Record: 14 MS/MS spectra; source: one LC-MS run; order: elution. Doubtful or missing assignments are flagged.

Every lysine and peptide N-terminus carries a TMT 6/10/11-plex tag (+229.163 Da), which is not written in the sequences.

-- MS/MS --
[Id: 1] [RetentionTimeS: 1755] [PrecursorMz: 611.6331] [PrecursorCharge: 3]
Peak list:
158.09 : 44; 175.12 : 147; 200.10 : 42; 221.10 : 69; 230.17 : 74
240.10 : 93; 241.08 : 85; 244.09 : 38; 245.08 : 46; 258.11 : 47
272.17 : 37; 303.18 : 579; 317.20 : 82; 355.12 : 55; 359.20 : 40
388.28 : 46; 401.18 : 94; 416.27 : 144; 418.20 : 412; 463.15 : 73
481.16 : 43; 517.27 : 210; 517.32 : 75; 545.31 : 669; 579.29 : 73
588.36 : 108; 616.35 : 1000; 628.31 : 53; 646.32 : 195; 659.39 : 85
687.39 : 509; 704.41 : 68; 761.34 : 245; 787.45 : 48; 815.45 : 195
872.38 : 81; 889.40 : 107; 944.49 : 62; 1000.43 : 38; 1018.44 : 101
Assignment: SVEAAQEQDEVDGAR 99%
Fragment ions: 158.09 [y1-NH3], 175.12 [y1], 200.10 [int(AQ)], 230.17 [intact tag], 240.10 [int(QE-H2O)], 244.09 [int(QD)], 245.08 [int(DE)], 258.11 [int(QE)], 303.18 [y3], 317.20 [b1], 388.28 [a2], 401.18 [y4-NH3], 416.27 [b2], 418.20 [y4], 517.27 [y5], 517.32 [a3], 545.31 [b3], 588.36 [a4], 616.35 [b4], 628.31 [y6-H2O], 646.32 [y6], 659.39 [a5], 687.39 [b5], 761.34 [y7], 787.45 [a6], 815.45 [b6], 872.38 [y8-NH3], 889.40 [y8], 944.49 [b7], 1000.43 [y9-H2O], 1018.44 [y9]

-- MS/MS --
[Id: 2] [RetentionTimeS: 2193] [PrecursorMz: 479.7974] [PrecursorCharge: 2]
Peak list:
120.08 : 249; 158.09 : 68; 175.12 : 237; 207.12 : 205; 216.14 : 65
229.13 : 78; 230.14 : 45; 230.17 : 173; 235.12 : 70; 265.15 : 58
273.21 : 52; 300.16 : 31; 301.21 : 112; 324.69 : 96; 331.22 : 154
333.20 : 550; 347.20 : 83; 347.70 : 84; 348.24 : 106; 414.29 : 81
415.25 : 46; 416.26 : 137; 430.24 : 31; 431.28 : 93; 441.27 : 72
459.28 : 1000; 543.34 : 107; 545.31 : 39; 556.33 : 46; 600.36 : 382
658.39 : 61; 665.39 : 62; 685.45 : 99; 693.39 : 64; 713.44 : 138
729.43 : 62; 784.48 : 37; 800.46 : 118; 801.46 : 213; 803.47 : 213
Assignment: AIEGIAR 95%
Fragment ions: 158.09 [y1-NH3], 175.12 [y1], 229.13 [y2-NH3], 230.17 [intact tag], 273.21 [a1], 300.16 [int(IEG)], 301.21 [b1], 414.29 [b2], 416.26 [y4], 543.34 [b3], 545.31 [y5], 600.36 [b4], 658.39 [y6], 685.45 [a5], 713.44 [b5], 784.48 [b6]

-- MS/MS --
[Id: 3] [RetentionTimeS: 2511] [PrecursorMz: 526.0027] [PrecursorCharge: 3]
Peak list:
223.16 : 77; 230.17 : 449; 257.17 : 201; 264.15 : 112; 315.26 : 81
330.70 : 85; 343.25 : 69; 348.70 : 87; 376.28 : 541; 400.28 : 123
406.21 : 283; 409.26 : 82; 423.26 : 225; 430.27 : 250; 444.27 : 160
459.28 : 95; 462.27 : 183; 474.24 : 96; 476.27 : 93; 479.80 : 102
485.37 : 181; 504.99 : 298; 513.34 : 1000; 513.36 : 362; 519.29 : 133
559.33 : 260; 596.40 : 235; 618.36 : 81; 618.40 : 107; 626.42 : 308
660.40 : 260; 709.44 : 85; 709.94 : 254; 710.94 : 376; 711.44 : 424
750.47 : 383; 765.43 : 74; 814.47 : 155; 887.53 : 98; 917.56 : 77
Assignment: IEKELEK 35%; else KEEIIEK 15%; else EKEIELK 10%; else something unlisted 40%
Fragment ions for the first candidate: 230.17 [intact tag], 315.26 [a1], 343.25 [b1], 376.28 [y1], 479.80 [b4++], 618.40 [y3]
Likely interfering peptide: IGIM(+15.99)PGHIHK [z=3] - 400.28 [b2], 513.34 [y2], 513.36 [b3], 626.42 [y3], 660.40 [b4], 814.47 [b6], 917.56 [y6]

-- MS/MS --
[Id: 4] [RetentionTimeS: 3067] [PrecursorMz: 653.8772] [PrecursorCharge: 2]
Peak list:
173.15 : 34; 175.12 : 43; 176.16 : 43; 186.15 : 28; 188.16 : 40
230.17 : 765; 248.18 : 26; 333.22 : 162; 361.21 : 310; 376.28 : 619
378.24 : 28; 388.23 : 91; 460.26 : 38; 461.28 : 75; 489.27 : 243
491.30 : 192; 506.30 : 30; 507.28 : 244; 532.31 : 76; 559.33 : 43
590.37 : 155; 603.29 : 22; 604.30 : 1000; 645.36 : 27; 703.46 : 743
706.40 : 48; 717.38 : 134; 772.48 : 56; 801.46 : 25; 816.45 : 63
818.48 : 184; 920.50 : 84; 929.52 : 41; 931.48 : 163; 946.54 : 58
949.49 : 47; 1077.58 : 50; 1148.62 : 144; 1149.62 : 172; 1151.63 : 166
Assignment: MQDLVDK 99%
Fragment ions: 230.17 [intact tag], 333.22 [a1], 361.21 [b1], 376.28 [y1], 461.28 [a2], 489.27 [b2], 491.30 [y2], 590.37 [y3], 604.30 [b3], 645.36 [prec-NH3++], 703.46 [y4], 717.38 [b4], 801.46 [y5-NH3], 816.45 [b5], 818.48 [y5], 929.52 [y6-NH3], 931.48 [b6], 946.54 [y6]

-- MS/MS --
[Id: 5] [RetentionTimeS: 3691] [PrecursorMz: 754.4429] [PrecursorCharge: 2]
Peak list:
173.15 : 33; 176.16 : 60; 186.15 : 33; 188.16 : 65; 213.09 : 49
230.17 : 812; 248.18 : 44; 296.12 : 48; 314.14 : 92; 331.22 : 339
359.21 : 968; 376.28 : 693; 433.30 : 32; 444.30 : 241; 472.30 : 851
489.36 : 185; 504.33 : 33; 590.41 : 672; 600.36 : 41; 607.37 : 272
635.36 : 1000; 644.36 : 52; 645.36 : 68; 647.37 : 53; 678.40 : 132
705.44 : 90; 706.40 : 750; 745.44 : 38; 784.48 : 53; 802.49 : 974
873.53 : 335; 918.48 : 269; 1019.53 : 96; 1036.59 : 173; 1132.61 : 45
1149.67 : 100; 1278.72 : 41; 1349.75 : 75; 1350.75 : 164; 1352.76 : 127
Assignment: ELYAPDTIK 99%
Protein: Myosin heavy chain 95F (jar, Q01989)
Fragment ions: 213.09 [int(PD)], 230.17 [intact tag], 296.12 [int(PDT-H2O)], 314.14 [int(PDT)], 331.22 [a1], 359.21 [b1], 376.28 [y1], 444.30 [a2], 472.30 [b2], 489.36 [y2], 590.41 [y3], 607.37 [a3], 635.36 [b3], 678.40 [a4], 705.44 [y4], 706.40 [b4], 745.44 [prec-H2O++], 784.48 [y5-H2O], 802.49 [y5], 873.53 [y6], 918.48 [b6], 1019.53 [b7], 1036.59 [y7], 1132.61 [b8], 1149.67 [y8]

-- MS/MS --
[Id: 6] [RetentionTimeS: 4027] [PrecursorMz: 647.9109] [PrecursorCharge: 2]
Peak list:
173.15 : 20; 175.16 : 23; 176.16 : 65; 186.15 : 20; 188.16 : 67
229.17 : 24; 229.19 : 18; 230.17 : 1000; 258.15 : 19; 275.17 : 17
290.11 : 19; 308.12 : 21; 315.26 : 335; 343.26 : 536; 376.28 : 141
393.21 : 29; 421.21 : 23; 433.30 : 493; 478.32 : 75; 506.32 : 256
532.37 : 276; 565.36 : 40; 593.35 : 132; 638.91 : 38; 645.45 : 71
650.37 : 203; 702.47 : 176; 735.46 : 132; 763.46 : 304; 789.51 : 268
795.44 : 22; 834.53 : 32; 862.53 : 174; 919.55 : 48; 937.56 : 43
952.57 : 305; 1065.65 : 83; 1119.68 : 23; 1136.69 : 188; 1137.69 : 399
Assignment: LYSGLVGK 99%
Protein: FI04487p (Kyat, Q8SXC2)
Fragment ions: 230.17 [intact tag], 258.15 [int(SGL)], 290.11 [int(YSG-H2O)], 308.12 [int(YSG)], 315.26 [a1], 343.26 [b1], 376.28 [y1], 421.21 [int(YSGL)], 433.30 [y2], 478.32 [a2], 506.32 [b2], 532.37 [y3], 565.36 [a3], 593.35 [b3], 638.91 [prec-H2O++], 645.45 [y4], 650.37 [b4], 702.47 [y5], 735.46 [a5], 763.46 [b5], 789.51 [y6], 834.53 [a6], 862.53 [b6], 919.55 [b7], 952.57 [y7]

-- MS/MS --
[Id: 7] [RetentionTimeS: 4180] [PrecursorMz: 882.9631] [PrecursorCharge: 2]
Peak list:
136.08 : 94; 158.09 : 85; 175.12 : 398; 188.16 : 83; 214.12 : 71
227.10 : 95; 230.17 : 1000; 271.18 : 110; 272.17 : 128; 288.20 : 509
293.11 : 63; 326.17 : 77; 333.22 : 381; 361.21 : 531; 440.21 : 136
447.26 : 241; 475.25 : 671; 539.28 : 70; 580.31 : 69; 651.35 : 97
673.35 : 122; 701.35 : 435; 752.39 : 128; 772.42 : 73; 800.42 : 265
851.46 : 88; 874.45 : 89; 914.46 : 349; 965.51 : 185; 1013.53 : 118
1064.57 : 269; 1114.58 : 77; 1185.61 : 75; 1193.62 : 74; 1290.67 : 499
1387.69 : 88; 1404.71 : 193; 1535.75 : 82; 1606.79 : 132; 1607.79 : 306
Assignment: MNPEVNVTAYELR 99%
Protein: E1 ubiquitin-activating enzyme (Uba1, Q8T0L3)
Fragment ions: 136.08 [imm. Y], 158.09 [y1-NH3], 175.12 [y1], 214.12 [int(VN)], 227.10 [int(PE)], 230.17 [intact tag], 271.18 [y2-NH3], 288.20 [y2], 293.11 [int(YE)], 326.17 [int(PEV)], 333.22 [a1], 361.21 [b1], 440.21 [int(NPEV)], 447.26 [a2], 475.25 [b2], 539.28 [int(PEVNV)], 580.31 [y4], 651.35 [y5], 673.35 [a4], 701.35 [b4], 752.39 [y6], 772.42 [a5], 800.42 [b5], 851.46 [y7], 874.45 [prec-NH3++], 914.46 [b6], 965.51 [y8], 1013.53 [b7], 1064.57 [y9], 1114.58 [b8], 1185.61 [b9], 1193.62 [y10], 1290.67 [y11], 1387.69 [y12-NH3], 1404.71 [y12]

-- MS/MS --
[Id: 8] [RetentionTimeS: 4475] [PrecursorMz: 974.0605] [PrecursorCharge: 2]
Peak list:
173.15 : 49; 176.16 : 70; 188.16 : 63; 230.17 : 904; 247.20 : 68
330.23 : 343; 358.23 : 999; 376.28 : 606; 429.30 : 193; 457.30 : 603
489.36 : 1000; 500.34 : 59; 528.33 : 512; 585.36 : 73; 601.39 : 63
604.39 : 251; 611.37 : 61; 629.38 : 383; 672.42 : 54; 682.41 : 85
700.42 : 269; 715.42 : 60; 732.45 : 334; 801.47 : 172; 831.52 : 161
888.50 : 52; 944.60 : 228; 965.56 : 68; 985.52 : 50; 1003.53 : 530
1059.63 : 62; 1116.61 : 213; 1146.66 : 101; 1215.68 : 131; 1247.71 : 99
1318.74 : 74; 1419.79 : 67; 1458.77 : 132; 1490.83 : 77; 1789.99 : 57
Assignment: QVATATSDLVQDIK 99%
Fragment ions: 230.17 [intact tag], 330.23 [a1], 358.23 [b1], 376.28 [y1], 429.30 [a2], 457.30 [b2], 489.36 [y2], 500.34 [a3], 528.33 [b3], 601.39 [a4], 604.39 [y3], 611.37 [b4-H2O], 629.38 [b4], 672.42 [a5], 682.41 [b5-H2O], 700.42 [b5], 715.42 [y4-NH3], 732.45 [y4], 801.47 [b6], 831.52 [y5], 888.50 [b7], 944.60 [y6], 965.56 [prec-NH3++], 985.52 [b8-H2O], 1003.53 [b8], 1059.63 [y7], 1116.61 [b9], 1146.66 [y8], 1215.68 [b10], 1247.71 [y9], 1318.74 [y10], 1419.79 [y11], 1458.77 [b12], 1490.83 [y12]

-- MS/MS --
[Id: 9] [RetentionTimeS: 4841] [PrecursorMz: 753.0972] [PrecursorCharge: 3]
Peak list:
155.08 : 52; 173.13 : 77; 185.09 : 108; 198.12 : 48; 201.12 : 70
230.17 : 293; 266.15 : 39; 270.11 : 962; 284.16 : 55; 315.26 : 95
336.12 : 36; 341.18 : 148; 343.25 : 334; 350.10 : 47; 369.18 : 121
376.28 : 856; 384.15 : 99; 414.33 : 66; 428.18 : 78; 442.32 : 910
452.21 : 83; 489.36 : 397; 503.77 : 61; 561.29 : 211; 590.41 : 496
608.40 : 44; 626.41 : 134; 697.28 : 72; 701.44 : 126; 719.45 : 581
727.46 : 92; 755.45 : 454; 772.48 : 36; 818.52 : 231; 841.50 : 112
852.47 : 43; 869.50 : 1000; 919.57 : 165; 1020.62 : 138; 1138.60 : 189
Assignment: IVPSENPGDVTTVETIK 99%
Fragment ions: 155.08 [int(PG)], 173.13 [int(VT-CO)], 185.09 [int(PS)], 201.12 [int(VT)], 230.17 [intact tag], 266.15 [int(VPS-H2O)], 270.11 [int(PGD)], 284.16 [int(VPS)], 315.26 [a1], 343.25 [b1], 369.18 [int(PGDV)], 376.28 [y1], 384.15 [int(NPGD)], 414.33 [a2], 428.18 [int(PSEN)], 442.32 [b2], 489.36 [y2], 590.41 [y3], 608.40 [b4-H2O], 626.41 [b4], 701.44 [y4-H2O], 719.45 [y4], 727.46 [a5], 755.45 [b5], 818.52 [y5], 841.50 [a6], 852.47 [b6-NH3], 869.50 [b6], 919.57 [y6], 1020.62 [y7], 1138.60 [b9]

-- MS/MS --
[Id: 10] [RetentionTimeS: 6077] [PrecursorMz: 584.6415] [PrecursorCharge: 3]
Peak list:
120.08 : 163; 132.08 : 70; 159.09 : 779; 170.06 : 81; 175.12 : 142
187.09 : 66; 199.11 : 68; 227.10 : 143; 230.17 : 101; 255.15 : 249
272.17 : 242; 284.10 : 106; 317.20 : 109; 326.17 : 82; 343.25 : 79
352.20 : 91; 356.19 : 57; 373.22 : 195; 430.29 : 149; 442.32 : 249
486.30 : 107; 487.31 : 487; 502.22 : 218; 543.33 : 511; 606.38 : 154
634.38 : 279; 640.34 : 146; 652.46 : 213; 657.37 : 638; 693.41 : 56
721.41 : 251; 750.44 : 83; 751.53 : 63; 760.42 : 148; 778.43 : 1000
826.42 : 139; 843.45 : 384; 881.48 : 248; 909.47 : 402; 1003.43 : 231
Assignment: SLGFSGMWNGLTPR 99%
Protein: Phosphate carrier protein, mitochondrial (Mpcp2, Q9XZE4)
Fragment ions: 120.08 [imm. F], 159.09 [imm. W], 175.12 [y1], 199.11 [int(TP)], 230.17 [intact tag], 255.15 [y2-NH3], 272.17 [y2], 317.20 [b1], 356.19 [y3-NH3], 373.22 [y3], 430.29 [b2], 486.30 [y4], 487.31 [b3], 543.33 [y5], 606.38 [a4], 634.38 [b4], 640.34 [y6-NH3], 657.37 [y6], 693.41 [a5], 721.41 [b5], 750.44 [a6], 760.42 [b6-H2O], 778.43 [b6], 826.42 [y7-NH3], 843.45 [y7], 881.48 [a7], 909.47 [b7]

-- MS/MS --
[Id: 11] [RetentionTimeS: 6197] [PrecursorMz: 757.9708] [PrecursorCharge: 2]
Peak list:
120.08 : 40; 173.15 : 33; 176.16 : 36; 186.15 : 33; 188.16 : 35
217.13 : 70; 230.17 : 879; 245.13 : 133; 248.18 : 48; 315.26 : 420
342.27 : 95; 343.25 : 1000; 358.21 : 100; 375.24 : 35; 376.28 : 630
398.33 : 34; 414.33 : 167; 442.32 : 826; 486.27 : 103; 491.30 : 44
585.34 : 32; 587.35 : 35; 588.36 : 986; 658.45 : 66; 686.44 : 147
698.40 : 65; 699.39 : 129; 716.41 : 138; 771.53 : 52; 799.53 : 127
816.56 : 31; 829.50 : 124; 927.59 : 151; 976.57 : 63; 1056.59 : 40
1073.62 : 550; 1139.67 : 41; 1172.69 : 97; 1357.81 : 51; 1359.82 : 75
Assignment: IVPFLQPDK 99%
Protein: LP10922p (Dmel\CG5618, Q9VPH6)
Fragment ions: 120.08 [imm. F], 217.13 [int(PF-CO)], 230.17 [intact tag], 245.13 [int(PF)], 315.26 [a1], 343.25 [b1], 358.21 [int(PFL)], 376.28 [y1], 414.33 [a2], 442.32 [b2], 486.27 [int(PFLQ)], 491.30 [y2], 588.36 [y3], 658.45 [a4], 686.44 [b4], 698.40 [y4-H2O], 699.39 [y4-NH3], 716.41 [y4], 771.53 [a5], 799.53 [b5], 829.50 [y5], 927.59 [b6], 976.57 [y6], 1056.59 [y7-NH3], 1073.62 [y7], 1139.67 [b8], 1172.69 [y8]

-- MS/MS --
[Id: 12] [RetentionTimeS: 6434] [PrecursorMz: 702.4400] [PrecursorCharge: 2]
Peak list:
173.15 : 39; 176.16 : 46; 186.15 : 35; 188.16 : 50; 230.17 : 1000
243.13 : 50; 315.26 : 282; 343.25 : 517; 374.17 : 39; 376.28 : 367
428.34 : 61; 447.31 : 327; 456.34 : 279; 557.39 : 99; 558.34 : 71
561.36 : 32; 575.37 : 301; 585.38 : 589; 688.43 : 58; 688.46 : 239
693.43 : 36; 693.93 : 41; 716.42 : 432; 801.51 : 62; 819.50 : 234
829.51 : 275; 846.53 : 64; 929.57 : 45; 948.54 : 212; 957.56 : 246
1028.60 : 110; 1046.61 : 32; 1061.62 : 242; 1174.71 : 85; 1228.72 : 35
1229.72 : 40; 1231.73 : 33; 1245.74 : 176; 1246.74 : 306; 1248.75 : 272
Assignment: LLEMLQAK 99%
Fragment ions: 230.17 [intact tag], 243.13 [int(LE)], 315.26 [a1], 343.25 [b1], 374.17 [int(LEM)], 376.28 [y1], 428.34 [a2], 447.31 [y2], 456.34 [b2], 557.39 [a3], 558.34 [y3-NH3], 575.37 [y3], 585.38 [b3], 688.43 [a4], 688.46 [y4], 693.43 [prec-H2O++], 693.93 [prec-NH3++], 716.42 [b4], 801.51 [a5], 819.50 [y5], 829.51 [b5], 929.57 [a6], 948.54 [y6], 957.56 [b6], 1028.60 [b7], 1061.62 [y7]

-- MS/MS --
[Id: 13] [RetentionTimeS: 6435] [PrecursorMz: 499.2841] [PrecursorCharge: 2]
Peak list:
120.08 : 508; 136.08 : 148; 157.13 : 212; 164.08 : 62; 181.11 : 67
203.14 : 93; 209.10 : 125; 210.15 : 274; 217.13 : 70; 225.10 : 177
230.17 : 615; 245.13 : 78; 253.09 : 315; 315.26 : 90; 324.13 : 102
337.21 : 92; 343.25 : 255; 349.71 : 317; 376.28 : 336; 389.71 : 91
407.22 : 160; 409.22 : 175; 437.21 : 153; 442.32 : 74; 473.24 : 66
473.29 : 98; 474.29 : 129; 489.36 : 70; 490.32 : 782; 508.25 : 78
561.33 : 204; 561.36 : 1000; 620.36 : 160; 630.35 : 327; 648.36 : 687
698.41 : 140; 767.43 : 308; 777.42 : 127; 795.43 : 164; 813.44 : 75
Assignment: unassigned

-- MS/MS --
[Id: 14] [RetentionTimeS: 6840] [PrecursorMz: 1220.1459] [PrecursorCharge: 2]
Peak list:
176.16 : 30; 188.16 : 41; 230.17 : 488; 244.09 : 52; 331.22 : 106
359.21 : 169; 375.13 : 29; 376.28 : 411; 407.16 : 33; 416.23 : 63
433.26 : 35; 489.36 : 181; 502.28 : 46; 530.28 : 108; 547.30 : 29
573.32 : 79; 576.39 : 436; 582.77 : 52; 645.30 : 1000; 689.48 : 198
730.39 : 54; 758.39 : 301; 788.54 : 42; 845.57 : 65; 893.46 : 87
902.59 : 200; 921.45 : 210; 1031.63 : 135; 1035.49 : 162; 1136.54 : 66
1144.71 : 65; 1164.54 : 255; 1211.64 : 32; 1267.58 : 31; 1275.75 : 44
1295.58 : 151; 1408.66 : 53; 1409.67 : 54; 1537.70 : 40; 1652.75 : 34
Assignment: EGNDLYNEMIEGGVISLK 99%
Fragment ions: 230.17 [intact tag], 244.09 [int(NE)], 331.22 [a1], 359.21 [b1], 375.13 [int(NEM)], 376.28 [y1], 407.16 [int(YNE)], 416.23 [b2], 489.36 [y2], 502.28 [a3], 530.28 [b3], 576.39 [y3], 645.30 [b4], 689.48 [y4], 730.39 [a5], 758.39 [b5], 788.54 [y5], 845.57 [y6], 893.46 [a6], 902.59 [y7], 921.45 [b6], 1031.63 [y8], 1035.49 [b7], 1136.54 [a8], 1144.71 [y9], 1164.54 [b8], 1211.64 [prec-NH3++], 1267.58 [a9], 1275.75 [y10], 1295.58 [b9], 1408.66 [b10], 1409.67 [b10 iso1], 1537.70 [b11]

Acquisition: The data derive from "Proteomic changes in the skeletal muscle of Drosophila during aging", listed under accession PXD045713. The specimen is from Drosophila melanogaster. Sample conditions: run type: fraction series; strain: w1118; material: thorax (skeletal muscle), male; mixed conditions: age 1 week and 8 weeks; fraction: 15. The sample was digested using trypsin. Precursors were fragmented using HCD; instrument: Orbitrap Fusion.